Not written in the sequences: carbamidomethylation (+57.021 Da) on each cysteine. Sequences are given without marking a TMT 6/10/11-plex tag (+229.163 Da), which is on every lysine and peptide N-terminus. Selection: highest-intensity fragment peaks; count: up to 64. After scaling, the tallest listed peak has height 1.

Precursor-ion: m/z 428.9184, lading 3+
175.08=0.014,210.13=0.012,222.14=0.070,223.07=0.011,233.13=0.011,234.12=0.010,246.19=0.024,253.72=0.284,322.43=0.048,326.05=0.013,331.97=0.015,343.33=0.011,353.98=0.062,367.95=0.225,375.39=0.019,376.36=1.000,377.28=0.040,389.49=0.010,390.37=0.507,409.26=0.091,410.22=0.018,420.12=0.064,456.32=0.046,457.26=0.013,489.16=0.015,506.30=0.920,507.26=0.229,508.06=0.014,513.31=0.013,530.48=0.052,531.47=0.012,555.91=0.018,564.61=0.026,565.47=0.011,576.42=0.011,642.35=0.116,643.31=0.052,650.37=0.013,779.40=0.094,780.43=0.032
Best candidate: ILWHPYAR
Confidence: 99%
Mods: only the fixed ones
Formula: C60[13C]4H94N15[15N]O12
Monoisotopic mass: 1283.7342 Da
Error: -0.6 ppm
Bond coverage: 5 of 7
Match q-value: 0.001
Protein's organism: Homo sapiens
Neutral mass: 1283.733 Da
Peak assignments: 246.19 -> y2+, 409.26 -> y3+, 506.30 -> y4+, 253.72 -> y4++, 322.43 -> y5++, 456.32 -> b2+, 642.35 -> b3+, 779.40 -> b4+, 390.37 -> b4++, 410.22 -> y3+ iso1, 457.26 -> b2+ iso1, 507.26 -> y4+ iso1, 780.43 -> b4+ iso1

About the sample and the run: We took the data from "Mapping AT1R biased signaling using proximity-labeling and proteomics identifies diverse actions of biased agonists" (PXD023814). Biological source: Homo sapiens. Experimental condition: material: cells (streptavidin-enriched proximity-labeled proteins); genotype: doxycycline-inducible AT1R-APEX overexpression; extract: biotin-streptavidin enrichment; method: TMT multiplexed labeling, Orbitrap. Proteolytic enzyme: trypsin. Fragmented using CID. Fragment m/z values are accurate only to about 0.5.